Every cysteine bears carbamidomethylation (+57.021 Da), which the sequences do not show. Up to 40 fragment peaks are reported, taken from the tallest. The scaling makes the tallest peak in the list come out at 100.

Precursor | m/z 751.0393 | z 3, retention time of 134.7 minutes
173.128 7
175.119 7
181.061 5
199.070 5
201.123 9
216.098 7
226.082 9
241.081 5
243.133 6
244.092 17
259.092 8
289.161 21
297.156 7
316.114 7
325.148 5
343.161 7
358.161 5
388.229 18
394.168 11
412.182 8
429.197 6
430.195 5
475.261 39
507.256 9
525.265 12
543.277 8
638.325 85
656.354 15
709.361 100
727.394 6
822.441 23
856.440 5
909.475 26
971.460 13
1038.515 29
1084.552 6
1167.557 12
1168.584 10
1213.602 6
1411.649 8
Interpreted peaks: 175.119 = y1; 289.161 = y3; 388.229 = y4; 475.261 = y5; 638.325 = y6; 709.361 = y7; 822.441 = y8; 909.475 = y9; 1038.515 = y10; 1167.557 = y11; 244.092 = b2; 343.161 = b3; 430.195 = b4; 543.277 = b5; 656.354 = b6; 727.394 = b7; 856.440 = b8; 971.460 = b9; 1084.552 = b10; 1213.602 = b11; 226.082 = b2-H2O; 325.148 = b3-H2O; 412.182 = b4-H2O; 525.265 = b5-H2O; 1411.649 = b13-H2O; 216.098 = a2; 173.128 = internal SL-CO; 201.123 = internal SL; 241.081 = internal EE-H2O; 243.133 = internal LE; 259.092 = internal EE; 316.114 = internal AED; 358.161 = internal EDL; 429.197 = internal LAED
Leading candidate: ENVSLLAEDLEESLAYSVGGR - 99%
PTMs: none
Formula: C96H155N25O37
Precursor error: -2.4 ppm
Share of listed intensity explained: 92%
Bonds covered: 18 of 20
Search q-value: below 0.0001
Measured neutral mass: 2250.096 Da
Residues whose order the peaks leave open: E1-N2

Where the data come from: Organism of origin: Cricetulus griseus. Experimental condition: strain: CHO-K1 (monoclonal antibody producing); material: cells; medium: SFM-II; treatment: temperature shift to 31 °C. The protease here was trypsin. Instrument: Orbitrap Eclipse (fragmentation by HCD).